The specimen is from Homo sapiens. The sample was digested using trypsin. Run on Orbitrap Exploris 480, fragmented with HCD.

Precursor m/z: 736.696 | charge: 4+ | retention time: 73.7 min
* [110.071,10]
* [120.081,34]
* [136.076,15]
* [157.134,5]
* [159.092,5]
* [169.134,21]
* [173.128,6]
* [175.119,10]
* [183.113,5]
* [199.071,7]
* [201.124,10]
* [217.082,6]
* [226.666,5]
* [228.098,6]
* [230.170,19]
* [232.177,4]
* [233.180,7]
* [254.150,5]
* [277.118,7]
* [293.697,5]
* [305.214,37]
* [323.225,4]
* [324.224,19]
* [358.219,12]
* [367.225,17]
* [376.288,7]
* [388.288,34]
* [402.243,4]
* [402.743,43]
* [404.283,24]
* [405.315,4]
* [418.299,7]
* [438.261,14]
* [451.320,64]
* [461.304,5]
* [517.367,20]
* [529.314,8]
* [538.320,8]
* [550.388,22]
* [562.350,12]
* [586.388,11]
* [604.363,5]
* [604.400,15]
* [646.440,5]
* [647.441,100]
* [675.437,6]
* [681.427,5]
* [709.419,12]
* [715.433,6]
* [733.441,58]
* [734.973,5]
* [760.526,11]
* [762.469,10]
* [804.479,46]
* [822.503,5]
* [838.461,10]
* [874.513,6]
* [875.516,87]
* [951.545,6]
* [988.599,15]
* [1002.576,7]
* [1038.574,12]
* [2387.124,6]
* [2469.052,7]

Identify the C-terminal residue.
K (lysine).

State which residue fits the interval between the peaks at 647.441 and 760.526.
gap=113.085; residue=leucine or isoleucine (L/I); residue mass=113.084

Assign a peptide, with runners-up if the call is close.
(+304.21)-VLSEAAISASLEK(+304.21)FEIPVK(+304.21) 99%

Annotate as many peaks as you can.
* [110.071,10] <n/a>
* [120.081,34] <immonium F>
* [136.076,15] <n/a>
* [157.134,5] <n/a>
* [159.092,5] <n/a>
* [169.134,21] <n/a>
* [173.128,6] <int. LS-CO>
* [175.119,10] <n/a>
* [183.113,5] <int. LS-H2O>
* [199.071,7] <int. SE-H2O>
* [201.124,10] <int. LS>
* [217.082,6] <int. SE>
* [226.666,5] <n/a>
* [228.098,6] <n/a>
* [230.170,19] <n/a>
* [232.177,4] <n/a>
* [233.180,7] <n/a>
* [254.150,5] <n/a>
* [277.118,7] <int. FE>
* [293.697,5] <n/a>
* [305.214,37] <tag ion>
* [323.225,4] <n/a>
* [324.224,19] <y_3^2>
* [358.219,12] <n/a>
* [367.225,17] <n/a>
* [376.288,7] <a_1>
* [388.288,34] <n/a>
* [402.243,4] <n/a>
* [402.743,43] <n/a>
* [404.283,24] <b_1>
* [405.315,4] <n/a>
* [418.299,7] <n/a>
* [438.261,14] <n/a>
* [451.320,64] <y_1>
* [461.304,5] <n/a>
* [517.367,20] <b_2>
* [529.314,8] <n/a>
* [538.320,8] <n/a>
* [550.388,22] <y_2>
* [562.350,12] <int. EK(+304.21)>
* [586.388,11] <b_3-H2O>
* [604.363,5] <n/a>
* [604.400,15] <b_3>
* [646.440,5] <n/a>
* [647.441,100] <y_3>
* [675.437,6] <int. LEK(+304.21)>
* [681.427,5] <n/a>
* [709.419,12] <int. EK(+304.21)F>
* [715.433,6] <b_4-H2O>
* [733.441,58] <b_4>
* [734.973,5] <y_7^2>
* [760.526,11] <y_4>
* [762.469,10] <int. SLEK(+304.21)>
* [804.479,46] <b_5>
* [822.503,5] <int. LEK(+304.21)F>
* [838.461,10] <int. EK(+304.21)FE>
* [874.513,6] <n/a>
* [875.516,87] <b_6>
* [951.545,6] <n/a>
* [988.599,15] <b_7>
* [1002.576,7] <n/a>
* [1038.574,12] <n/a>
* [2387.124,6] <n/a>
* [2469.052,7] <n/a>

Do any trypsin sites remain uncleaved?
1, C-terminal to K13.

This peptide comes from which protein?
Fatty acid CoA ligase Acsl3 (ACSL3, O95573), residues 661 to 679.

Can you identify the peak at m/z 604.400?
At m/z 604.400: b_3, corresponding to the first 3 residues (VLS), charge 1+.